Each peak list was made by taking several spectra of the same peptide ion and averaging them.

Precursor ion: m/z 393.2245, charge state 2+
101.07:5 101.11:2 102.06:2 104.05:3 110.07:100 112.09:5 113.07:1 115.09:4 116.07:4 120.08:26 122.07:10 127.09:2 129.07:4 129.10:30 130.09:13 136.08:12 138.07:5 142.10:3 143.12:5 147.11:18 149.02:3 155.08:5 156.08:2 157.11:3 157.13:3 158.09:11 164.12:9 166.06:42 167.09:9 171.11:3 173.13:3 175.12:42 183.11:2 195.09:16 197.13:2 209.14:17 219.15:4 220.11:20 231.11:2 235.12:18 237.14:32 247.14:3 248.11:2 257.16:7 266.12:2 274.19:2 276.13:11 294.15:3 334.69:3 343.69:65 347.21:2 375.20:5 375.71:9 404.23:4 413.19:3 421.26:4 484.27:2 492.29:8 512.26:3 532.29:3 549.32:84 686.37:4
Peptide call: VHGAFVR - 99%
Modifications: none | Formula: C36H56N12O8 | Explained intensity: 66% | Protein: DNA translocase FtsK (ftsK, P46889) | Residues: 1217-1223 | Organism: Escherichia coli | Stretches of unproven order: none
Ion assignments: 101.07 = internal-GA-28 | 110.07 = H immonium | 112.09 = R-17 immonium | 120.08 = F immonium | 129.07 = internal-GA | 157.11 = y1-18 | 158.09 = y1-17 | 167.09 = internal-HG-28 | 175.12 = y1 | 195.09 = internal-HG | 209.14 = a2 | 219.15 = internal-FV-28 | 237.14 = b2 | 247.14 = internal-FV | 257.16 = y2-17 | 266.12 = internal-HGA | 274.19 = y2 | 276.13 = internal-GAF | 294.15 = b3 | 343.69 = y6(2+) | 375.20 = internal-GAFV | 404.23 = y3-17 | 413.19 = internal-HGAF | 421.26 = y3 | 484.27 = a5 | 492.29 = y4 | 512.26 = b5 | 532.29 = y5-17 | 549.32 = y5 | 686.37 = y6

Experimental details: Taxonomy: Escherichia coli. The data were collected using HCD fragmentation.